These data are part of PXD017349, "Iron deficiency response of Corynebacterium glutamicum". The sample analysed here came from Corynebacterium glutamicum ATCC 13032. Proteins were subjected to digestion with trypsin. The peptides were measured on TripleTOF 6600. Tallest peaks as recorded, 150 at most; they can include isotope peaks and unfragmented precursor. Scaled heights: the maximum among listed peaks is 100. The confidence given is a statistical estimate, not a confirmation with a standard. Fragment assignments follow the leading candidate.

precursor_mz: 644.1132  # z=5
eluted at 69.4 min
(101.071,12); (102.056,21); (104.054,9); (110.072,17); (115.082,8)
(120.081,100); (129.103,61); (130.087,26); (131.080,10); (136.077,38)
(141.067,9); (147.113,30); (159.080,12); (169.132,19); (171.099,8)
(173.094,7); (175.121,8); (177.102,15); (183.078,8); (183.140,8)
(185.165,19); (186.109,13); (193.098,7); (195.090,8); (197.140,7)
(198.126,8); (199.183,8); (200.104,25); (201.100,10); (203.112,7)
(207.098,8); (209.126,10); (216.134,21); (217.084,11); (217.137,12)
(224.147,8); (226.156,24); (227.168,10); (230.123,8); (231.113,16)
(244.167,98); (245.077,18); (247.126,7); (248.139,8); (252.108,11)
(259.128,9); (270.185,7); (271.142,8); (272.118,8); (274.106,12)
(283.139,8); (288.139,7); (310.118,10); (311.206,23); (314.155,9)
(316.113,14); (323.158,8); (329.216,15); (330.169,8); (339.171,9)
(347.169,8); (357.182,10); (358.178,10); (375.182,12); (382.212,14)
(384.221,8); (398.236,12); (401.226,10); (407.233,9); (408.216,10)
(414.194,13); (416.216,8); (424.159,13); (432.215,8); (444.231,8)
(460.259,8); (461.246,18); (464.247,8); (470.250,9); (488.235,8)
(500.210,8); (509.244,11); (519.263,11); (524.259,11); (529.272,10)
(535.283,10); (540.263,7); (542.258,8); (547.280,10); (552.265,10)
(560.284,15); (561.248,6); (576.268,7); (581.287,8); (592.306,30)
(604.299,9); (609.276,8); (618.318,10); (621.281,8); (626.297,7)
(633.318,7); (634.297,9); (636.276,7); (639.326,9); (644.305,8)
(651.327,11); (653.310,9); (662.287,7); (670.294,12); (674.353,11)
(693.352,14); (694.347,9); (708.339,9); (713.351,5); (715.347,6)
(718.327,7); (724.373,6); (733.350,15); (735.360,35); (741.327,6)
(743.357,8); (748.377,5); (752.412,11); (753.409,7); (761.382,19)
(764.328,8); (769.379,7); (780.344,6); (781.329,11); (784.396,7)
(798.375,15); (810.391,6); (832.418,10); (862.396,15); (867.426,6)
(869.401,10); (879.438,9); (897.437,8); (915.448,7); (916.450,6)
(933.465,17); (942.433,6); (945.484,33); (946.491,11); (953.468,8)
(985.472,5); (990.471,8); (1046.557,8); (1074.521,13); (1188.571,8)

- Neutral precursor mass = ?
  The neutral mass is 3215.530 Da, from (m/z − 1.00728) × 5.

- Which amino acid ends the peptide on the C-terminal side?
  That is lysine (K).

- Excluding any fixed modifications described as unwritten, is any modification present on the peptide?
  Nope.

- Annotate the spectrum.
  101.071	imm Q
104.054	imm M
110.072	imm H
120.081	imm F
129.103	y1-H2O
130.087	y1-NH3
136.077	imm Y
147.113	y1
198.126	b2-H2O
216.134	b2
226.156	y2-H2O
244.167	y2
288.139	y6-NH3²⁺
311.206	b3-H2O
316.113	int(ADE)
329.216	b3
347.169	int(AQF)
358.178	b7-H2O²⁺
407.233	y3
460.259	b4
464.247	y4
529.272	b5-H2O
535.283	y5
547.280	b5
592.306	y6
618.318	b6
693.352	y7
715.347	b7-H2O
733.350	b7
862.396	b8
879.438	y9-H2O
897.437	y9
1188.571	y12

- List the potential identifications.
  SKLMSADEAAQFVNHGDKVGFSGFTGAGYPK
Match probability: 99%

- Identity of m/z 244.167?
  m/z 244.167 = y2; the last 2 residues (PK), charge 1+.